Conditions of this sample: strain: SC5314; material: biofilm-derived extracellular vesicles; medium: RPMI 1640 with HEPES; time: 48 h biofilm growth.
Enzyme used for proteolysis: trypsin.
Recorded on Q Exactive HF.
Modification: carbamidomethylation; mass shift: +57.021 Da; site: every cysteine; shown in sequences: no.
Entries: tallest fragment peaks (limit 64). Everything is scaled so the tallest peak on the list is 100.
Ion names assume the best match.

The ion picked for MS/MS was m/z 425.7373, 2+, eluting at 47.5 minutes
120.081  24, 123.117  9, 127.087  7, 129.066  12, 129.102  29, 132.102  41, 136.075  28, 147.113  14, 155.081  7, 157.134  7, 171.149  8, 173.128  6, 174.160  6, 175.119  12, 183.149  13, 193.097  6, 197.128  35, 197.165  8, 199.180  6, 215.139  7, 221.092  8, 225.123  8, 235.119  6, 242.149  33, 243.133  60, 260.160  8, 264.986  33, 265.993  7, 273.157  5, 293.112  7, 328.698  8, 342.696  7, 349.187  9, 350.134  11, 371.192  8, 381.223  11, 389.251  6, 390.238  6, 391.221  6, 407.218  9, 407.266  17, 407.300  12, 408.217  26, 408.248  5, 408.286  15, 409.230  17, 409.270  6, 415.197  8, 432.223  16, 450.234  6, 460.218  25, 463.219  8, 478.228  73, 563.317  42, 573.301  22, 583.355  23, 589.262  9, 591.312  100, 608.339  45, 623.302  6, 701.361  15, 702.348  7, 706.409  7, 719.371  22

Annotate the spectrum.
591.31 [b5], 478.23 [b4], 243.13 [y2-NH3], 563.32 [a5], 132.10 [y1], 242.15 [y2-H2O], 136.08 [imm. Y], 460.22 [b4-H2O], 719.37 [b6], 573.30 [b5-H2O], 701.36 [b6-H2O], 350.13 [int(GYE)], 349.19 [b3], 371.19 [int(EIQ)], 260.16 [y2], 463.22 [int(GYEI)], 702.35 [b6-NH3], 450.23 [a4]

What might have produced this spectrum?
KGYEIQL, 95%

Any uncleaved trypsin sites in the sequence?
1 (after K1).

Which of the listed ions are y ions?
y1 and y2.

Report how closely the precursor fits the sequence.
Compared with the calculated m/z (425.7371), the error amounts to +0.5 ppm.